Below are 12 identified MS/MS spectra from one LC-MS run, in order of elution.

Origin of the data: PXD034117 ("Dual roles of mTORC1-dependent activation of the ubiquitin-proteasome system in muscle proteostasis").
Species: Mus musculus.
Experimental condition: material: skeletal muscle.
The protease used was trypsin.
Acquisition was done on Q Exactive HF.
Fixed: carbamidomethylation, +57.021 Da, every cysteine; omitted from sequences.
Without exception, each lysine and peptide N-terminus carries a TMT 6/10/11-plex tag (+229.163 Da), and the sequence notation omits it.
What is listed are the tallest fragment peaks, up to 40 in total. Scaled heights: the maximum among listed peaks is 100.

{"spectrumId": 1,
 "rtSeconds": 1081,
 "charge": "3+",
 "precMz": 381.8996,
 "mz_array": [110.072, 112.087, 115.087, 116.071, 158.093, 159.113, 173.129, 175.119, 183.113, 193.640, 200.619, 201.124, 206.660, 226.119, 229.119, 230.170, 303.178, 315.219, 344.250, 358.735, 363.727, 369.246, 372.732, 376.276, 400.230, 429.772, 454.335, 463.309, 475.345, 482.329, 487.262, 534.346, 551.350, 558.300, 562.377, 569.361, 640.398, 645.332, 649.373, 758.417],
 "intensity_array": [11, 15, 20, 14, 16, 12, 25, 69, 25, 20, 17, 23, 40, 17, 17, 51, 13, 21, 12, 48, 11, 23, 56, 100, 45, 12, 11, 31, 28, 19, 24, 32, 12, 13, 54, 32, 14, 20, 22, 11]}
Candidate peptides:
  RISASPQR, probability 99%
Mods: only the fixed ones
Molecular formula: C45[13C]4H87N16[15N]O14
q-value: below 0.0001
Explained peaks:
y1	175.119
y2	303.178
y3	400.230
y3++	200.619
y4	487.262
y5	558.300
y6	645.332
y7	758.417
b1++	193.640
b5++	372.732
y1-NH3	158.093
b2-NH3	482.329
b3-NH3	569.361
b4-NH3	640.398
b5-H2O++	363.727
R-NH3 immonium	112.087
intact tag	230.170

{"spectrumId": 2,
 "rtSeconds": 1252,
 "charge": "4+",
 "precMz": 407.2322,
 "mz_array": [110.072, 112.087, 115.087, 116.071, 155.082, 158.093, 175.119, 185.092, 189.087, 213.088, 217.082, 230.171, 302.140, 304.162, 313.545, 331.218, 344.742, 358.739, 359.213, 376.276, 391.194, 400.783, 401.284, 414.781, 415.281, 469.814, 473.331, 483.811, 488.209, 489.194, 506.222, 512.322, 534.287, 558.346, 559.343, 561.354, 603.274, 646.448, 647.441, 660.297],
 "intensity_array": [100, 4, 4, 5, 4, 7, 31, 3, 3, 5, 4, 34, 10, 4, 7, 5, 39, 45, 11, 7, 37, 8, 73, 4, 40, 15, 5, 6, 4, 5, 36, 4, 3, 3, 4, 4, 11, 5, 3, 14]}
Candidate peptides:
  EKLHGPDSER, probability 99%
Mods: only the fixed ones
Molecular formula: C64[13C]8H118N18[15N]2O22
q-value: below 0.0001
Explained peaks:
y1	175.119
y2	304.162
y3	391.194
y4	506.222
y5	603.274
y5++	302.140
y6	660.297
b1	359.213
b2++	358.739
b3++	415.281
b4++	483.811
b5++	512.322
y1-NH3	158.093
y4-H2O	488.209
y4-NH3	489.194
a1	331.218
int GP	155.082
int PD-CO	185.092
int SE-CO	189.087
int PD	213.088
int SE	217.082
H immonium	110.072
R-NH3 immonium	112.087
intact tag	230.171

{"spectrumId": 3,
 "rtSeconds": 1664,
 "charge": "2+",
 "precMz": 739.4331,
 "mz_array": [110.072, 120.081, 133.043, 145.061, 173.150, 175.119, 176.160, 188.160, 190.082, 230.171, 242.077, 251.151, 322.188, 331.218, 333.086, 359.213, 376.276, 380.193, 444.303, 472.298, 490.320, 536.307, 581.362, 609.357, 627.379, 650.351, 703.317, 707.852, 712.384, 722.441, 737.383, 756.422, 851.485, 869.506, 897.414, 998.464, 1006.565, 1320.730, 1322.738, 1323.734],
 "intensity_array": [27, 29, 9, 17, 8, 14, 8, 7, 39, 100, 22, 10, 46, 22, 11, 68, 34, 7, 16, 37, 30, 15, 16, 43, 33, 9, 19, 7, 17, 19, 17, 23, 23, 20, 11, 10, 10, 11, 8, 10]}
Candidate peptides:
  EIHLEHNK, probability 99%
Mods: only the fixed ones
Molecular formula: C60[13C]8H110N16[15N]2O18
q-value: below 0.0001
Explained peaks:
y1	376.276
y2	490.320
y3	627.379
y4	756.422
y5	869.506
y6	1006.565
b1	359.213
b2	472.298
b3	609.357
b4	722.441
b5	851.485
a1	331.218
a2	444.303
a3	581.362
int IH	251.151
int HLE	380.193
H immonium	110.072
intact tag	230.171

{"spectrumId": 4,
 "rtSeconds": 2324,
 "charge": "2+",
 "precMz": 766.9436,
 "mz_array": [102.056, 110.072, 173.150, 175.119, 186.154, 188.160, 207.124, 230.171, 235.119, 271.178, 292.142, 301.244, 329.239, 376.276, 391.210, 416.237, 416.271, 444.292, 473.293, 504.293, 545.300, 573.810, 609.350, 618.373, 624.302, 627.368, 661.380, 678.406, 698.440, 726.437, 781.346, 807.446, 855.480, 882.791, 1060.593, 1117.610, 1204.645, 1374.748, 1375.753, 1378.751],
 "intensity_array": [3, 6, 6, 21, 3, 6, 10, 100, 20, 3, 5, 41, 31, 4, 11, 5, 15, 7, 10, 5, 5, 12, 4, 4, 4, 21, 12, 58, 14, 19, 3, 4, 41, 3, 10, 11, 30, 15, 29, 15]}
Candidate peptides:
  VSGPGVEPHGVLR, probability 99%
Mods: only the fixed ones
Molecular formula: C65[13C]4H114N19[15N]O19
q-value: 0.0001
Explained peaks:
y1	175.119
y4	444.292
y6	678.406
y7	807.446
y10	1060.593
y11	1117.610
y12	1204.645
b1	329.239
b2	416.271
b3	473.293
b5	627.368
b6	726.437
b7	855.480
b9++	545.300
b10++	573.810
y2-NH3	271.178
y6-NH3	661.380
a1	301.244
a6	698.440
int PH-CO	207.124
int PH	235.119
int PHG	292.142
int PHGV	391.210
int PHGVL	504.293
E immonium	102.056
H immonium	110.072
intact tag	230.171

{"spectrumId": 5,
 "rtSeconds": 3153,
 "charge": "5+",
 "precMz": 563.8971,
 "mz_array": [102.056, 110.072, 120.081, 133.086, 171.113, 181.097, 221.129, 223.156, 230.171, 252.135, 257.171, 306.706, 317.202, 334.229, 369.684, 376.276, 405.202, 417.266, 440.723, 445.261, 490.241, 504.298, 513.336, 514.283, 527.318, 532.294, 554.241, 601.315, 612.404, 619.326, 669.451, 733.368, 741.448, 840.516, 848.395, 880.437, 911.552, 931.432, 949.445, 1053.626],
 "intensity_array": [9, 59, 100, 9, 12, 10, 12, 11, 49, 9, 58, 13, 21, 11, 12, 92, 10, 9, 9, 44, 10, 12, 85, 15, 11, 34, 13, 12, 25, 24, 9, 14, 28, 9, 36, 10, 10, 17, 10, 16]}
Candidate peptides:
  SQSSNDTFPTAM(ox)HIAAAVEVHK, probability 99%
Mods: oxidation on M12
Molecular formula: C116[13C]8H197N31[15N]2O39S
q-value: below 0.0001
Explained peaks:
y1	376.276
y2	513.336
y2++	257.171
y3	612.404
y3++	306.706
y4	741.448
y5	840.516
y6	911.552
y8	1053.626
y8++	527.318
b1	317.202
b2	445.261
b3	532.294
b4	619.326
b5	733.368
b6	848.395
b7	949.445
b3-H2O	514.283
b4-H2O	601.315
b7-H2O	931.432
a2	417.266
a3	504.298
int AV	171.113
int PTAM(ox)H	554.241
E immonium	102.056
H immonium	110.072
F immonium	120.081
intact tag	230.171

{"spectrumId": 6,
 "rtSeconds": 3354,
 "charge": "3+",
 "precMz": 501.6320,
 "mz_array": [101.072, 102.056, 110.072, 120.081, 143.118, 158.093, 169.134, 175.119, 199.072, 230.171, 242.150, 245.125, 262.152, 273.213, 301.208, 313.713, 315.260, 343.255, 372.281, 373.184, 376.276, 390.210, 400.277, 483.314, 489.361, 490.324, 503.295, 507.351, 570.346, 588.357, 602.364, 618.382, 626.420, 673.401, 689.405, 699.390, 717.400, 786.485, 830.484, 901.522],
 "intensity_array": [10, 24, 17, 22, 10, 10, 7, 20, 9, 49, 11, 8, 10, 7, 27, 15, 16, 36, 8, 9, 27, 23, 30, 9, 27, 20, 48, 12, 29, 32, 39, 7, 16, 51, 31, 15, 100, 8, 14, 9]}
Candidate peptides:
  AVTSEIAVLQSR, probability 99%
Mods: only the fixed ones
Molecular formula: C62[13C]4H116N17[15N]O21
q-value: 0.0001
Explained peaks:
y1	175.119
y2	262.152
y3	390.210
y4	503.295
y5	602.364
y6	673.401
y7	786.485
b1	301.208
b2	400.277
b4	588.357
b5	717.400
b6	830.484
b7	901.522
y1-NH3	158.093
y2-NH3	245.125
y3-NH3	373.184
b3-H2O	483.314
b4-H2O	570.346
b5-H2O	699.390
a1	273.213
a2	372.281
a5	689.405
int LQ	242.150
Q immonium	101.072
E immonium	102.056
intact tag	230.171

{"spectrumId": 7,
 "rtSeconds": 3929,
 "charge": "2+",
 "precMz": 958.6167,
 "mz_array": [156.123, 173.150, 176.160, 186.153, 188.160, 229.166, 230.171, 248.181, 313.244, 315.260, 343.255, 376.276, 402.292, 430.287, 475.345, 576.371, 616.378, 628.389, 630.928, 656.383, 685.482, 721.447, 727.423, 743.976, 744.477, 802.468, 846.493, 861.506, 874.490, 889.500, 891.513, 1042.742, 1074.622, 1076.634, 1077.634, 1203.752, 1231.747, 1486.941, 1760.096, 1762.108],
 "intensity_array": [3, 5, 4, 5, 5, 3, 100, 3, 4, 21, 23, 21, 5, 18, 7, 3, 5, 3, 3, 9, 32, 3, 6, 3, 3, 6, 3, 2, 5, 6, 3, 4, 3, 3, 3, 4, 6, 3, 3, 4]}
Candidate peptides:
  ISPEAFKPLVK, probability 99%
Mods: only the fixed ones
Molecular formula: C83[13C]12H157N16[15N]3O21
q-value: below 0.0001
Explained peaks:
y1	376.276
y2	475.345
y4	685.482
y5	1042.742
y7++	630.928
y9	1486.941
y9++	743.976
b1	343.255
b2	430.287
b4	656.383
b5	727.423
b6	874.490
b7	1231.747
b7++	616.378
b9++	721.447
a1	315.260
a2	402.292
a4	628.389
a6	846.493
a7	1203.752
int AFK	576.371
int PEAFK	802.468
intact tag	230.171
y9++ M+1	744.477

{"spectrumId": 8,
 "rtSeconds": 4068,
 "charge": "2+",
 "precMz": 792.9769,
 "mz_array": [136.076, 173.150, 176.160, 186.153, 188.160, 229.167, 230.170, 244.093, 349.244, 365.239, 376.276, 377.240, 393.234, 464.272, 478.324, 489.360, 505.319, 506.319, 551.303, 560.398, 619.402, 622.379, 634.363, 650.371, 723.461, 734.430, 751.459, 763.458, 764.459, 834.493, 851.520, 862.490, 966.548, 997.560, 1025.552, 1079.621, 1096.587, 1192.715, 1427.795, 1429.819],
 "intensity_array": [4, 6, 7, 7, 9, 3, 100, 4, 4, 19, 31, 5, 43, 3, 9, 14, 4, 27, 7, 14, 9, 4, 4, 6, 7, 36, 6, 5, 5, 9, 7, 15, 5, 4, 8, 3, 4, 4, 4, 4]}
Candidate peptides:
  YLLDQYALK, probability 99%
Mods: only the fixed ones
Molecular formula: C70[13C]8H123N13[15N]2O19
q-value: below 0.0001
Explained peaks:
y1	376.276
y2	489.360
y3	560.398
y4	723.461
y5	851.520
y6	966.548
y8	1192.715
b1	393.234
b2	506.319
b3	619.402
b4	734.430
b5	862.490
b6	1025.552
b7	1096.587
y5-NH3	834.493
a1	365.239
a2	478.324
a6	997.560
int DQ	244.093
Y immonium	136.076
intact tag	230.170
Likely interfering peptide: FSSVLWEEK [z=2] - b2 464.272, y2 505.319, b3 551.303, y3 634.363, b4 650.371, b5 763.458

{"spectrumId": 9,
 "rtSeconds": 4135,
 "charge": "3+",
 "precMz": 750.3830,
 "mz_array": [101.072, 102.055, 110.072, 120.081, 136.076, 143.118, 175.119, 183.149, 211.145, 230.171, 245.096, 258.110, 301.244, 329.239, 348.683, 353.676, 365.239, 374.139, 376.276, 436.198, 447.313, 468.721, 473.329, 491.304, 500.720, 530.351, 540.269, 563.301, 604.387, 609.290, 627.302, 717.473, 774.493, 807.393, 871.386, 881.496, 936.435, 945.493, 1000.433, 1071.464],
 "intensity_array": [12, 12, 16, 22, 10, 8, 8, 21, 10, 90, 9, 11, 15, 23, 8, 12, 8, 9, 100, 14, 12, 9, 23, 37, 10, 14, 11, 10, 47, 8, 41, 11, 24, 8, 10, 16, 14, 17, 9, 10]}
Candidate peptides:
  YM(ox)SPM(ox)EAQEFGILDK, probability 99%
Mods: oxidation on M2 and oxidation on M5
Molecular formula: C94[13C]8H159N19[15N]2O31S2
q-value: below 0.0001
Explained peaks:
y1	376.276
y2	491.304
y3	604.387
y4	717.473
y5	774.493
b2	540.269
b3	627.302
b5	871.386
b6	1000.433
b7	1071.464
b3-CH4SO	563.301
b3-H2O	609.290
b5-CH4SO	807.393
b6-CH4SO	936.435
a1	365.239
int PM(ox)	245.096
int QE	258.110
int PM(ox)E	374.139
Q immonium	101.072
E immonium	102.055
F immonium	120.081
Y immonium	136.076
intact tag	230.171

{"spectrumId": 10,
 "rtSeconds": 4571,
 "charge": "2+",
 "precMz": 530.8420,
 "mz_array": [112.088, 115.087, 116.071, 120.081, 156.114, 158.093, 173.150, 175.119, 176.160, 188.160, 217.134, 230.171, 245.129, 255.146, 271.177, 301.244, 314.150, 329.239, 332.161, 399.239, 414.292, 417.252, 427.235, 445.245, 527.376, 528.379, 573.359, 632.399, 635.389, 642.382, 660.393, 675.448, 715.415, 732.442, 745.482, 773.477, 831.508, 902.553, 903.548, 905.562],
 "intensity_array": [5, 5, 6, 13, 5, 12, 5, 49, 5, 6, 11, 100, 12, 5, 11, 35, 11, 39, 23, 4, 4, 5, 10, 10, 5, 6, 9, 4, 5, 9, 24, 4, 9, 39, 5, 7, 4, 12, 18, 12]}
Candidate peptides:
  VPFSLLR, probability 99%
Mods: only the fixed ones
Molecular formula: C48[13C]4H86N11[15N]O11
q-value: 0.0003
Explained peaks:
y1	175.119
y5	635.389
y6	732.442
b1	329.239
b3	573.359
b4	660.393
b5	773.477
y1-NH3	158.093
y2-NH3	271.177
y6-NH3	715.415
b4-H2O	642.382
a1	301.244
a4	632.399
a5	745.482
int PF-CO	217.134
int PF	245.129
int PFS-H2O	314.150
int PFS	332.161
int PFSL	445.245
R-NH3 immonium	112.088
F immonium	120.081
intact tag	230.171

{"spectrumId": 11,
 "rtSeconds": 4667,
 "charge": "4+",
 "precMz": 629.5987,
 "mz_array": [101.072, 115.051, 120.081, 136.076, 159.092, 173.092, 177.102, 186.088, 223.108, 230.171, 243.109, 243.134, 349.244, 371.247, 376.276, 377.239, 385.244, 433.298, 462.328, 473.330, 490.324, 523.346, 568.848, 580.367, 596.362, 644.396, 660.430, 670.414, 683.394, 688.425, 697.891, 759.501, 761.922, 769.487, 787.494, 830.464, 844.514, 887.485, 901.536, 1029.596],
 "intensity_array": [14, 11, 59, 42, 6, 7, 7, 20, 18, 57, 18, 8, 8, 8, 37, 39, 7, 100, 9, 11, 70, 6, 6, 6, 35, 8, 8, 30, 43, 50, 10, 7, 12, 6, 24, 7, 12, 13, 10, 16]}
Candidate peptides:
  FLPTVGGQLETAGQGFSYGK, probability 99%
Mods: only the fixed ones
Molecular formula: C110[13C]8H181N25[15N]2O33
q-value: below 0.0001
Explained peaks:
y1	376.276
y2	433.298
y3	596.362
y4	683.394
y5	830.464
y6	887.485
b1	377.239
b2	490.324
b4	688.425
b5	787.494
b6	844.514
b7	901.536
b8	1029.596
b4-H2O	670.414
b5-H2O	769.487
a1	349.244
a2	462.328
a4	660.430
a5	759.501
int GG	115.051
int TA	173.092
int GQ	186.088
int GGQ	243.109
int LE	243.134
Q immonium	101.072
F immonium	120.081
Y immonium	136.076
intact tag	230.171

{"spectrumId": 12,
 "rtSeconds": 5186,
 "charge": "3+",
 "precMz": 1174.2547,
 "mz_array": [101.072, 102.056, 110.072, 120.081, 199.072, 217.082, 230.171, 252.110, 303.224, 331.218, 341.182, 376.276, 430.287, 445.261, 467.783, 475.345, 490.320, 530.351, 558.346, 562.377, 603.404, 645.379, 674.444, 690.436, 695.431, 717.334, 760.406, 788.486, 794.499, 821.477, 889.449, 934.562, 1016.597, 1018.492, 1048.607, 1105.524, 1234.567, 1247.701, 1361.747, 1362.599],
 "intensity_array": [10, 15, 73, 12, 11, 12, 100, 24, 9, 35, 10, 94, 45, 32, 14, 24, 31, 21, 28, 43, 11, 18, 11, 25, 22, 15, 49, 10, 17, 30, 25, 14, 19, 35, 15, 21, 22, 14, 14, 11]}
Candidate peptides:
  TNISDEESEQATEM(ox)LVHNAQNLMQSVK, probability 99%
Mods: oxidation on M14
Molecular formula: C140[13C]8H244N38[15N]2O54S2
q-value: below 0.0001
Explained peaks:
y1	376.276
y2	475.345
y3	562.377
y4	690.436
y5	821.477
y6	934.562
y6++	467.783
y7	1048.607
y9	1247.701
y10	1361.747
b1	331.218
b2	445.261
b3	558.346
b4	645.379
b5	760.406
b6	889.449
b7	1018.492
b8	1105.524
b9	1234.567
a1	303.224
a3	530.351
int ES-H2O	199.072
int ES	217.082
int HN	252.110
Q immonium	101.072
E immonium	102.056
H immonium	110.072
intact tag	230.171